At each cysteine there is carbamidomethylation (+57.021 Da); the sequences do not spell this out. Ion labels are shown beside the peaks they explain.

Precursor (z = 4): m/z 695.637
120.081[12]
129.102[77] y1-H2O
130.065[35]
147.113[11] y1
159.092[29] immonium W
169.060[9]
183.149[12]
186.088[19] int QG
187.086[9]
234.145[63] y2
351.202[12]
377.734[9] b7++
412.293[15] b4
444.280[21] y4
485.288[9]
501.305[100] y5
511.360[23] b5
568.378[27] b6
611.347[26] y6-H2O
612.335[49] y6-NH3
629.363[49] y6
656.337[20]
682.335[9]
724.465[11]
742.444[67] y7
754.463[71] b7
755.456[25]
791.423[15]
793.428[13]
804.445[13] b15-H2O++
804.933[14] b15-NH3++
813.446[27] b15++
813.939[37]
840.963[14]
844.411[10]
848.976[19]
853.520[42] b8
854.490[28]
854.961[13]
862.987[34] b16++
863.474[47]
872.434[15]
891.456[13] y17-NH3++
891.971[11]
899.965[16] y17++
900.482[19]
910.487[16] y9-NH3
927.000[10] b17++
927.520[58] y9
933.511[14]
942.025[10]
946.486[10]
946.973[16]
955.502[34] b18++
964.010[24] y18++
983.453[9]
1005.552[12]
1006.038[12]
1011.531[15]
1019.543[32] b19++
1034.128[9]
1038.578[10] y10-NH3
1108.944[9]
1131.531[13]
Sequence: KLGLVGWVQNTDRGTVQGQLQGPISK (0.99)
Modifications: none
Share of listed intensity explained: 65%
Cleavages seen: 16 of 25
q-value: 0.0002
Source protein: Acylphosphatase-1 (ACYP1, P07311)
Protein positions: 33-58
Protein's organism: Homo sapiens
Precursor neutral mass: 2778.519 Da
Order not shown by the fragments: K1-L4, N10-T15, P23-I24

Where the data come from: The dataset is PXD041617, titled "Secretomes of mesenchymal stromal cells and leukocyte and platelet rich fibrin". Source species: Homo sapiens. Sample details: material: L-PRF conditioned medium; extract: conditioned medium, 3 kDa ultrafiltration. Digestion: trypsin. The fragmentation method was HCD, and the measurements were made on LTQ Orbitrap Elite.